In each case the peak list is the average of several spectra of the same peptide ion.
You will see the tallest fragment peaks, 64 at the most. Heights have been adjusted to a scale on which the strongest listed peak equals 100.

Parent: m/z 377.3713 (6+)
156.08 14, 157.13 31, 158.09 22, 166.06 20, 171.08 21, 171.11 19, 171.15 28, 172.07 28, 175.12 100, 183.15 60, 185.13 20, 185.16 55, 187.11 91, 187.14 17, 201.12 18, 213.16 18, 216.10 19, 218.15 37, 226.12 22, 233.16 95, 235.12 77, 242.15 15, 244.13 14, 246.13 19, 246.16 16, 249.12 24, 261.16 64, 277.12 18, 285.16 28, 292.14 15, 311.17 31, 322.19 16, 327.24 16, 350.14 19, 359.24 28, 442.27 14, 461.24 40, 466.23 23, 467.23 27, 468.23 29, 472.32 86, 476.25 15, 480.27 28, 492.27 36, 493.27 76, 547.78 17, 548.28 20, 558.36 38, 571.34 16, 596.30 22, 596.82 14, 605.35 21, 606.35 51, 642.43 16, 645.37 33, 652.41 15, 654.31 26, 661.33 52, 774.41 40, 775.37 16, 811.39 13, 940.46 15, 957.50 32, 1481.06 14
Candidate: ITNITDVTPIPHN[+0.9840]GC[+57.0215]RPPKK
Conf.: weak, 60%
Lower-ranked matches: another sequence or form (weak, 40%)
Identified fragments:
- y(8), 957.50
- y(9)^2, 547.78
- y(10)^2, 596.30
- b(4), 442.27
- y(8)-NH3, 940.46
- b(3)-H2O, 311.17
- a(2), 187.14
- y(9)^2+i, 548.28

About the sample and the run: Organism: Escherichia coli. The fragmentation method was HCD.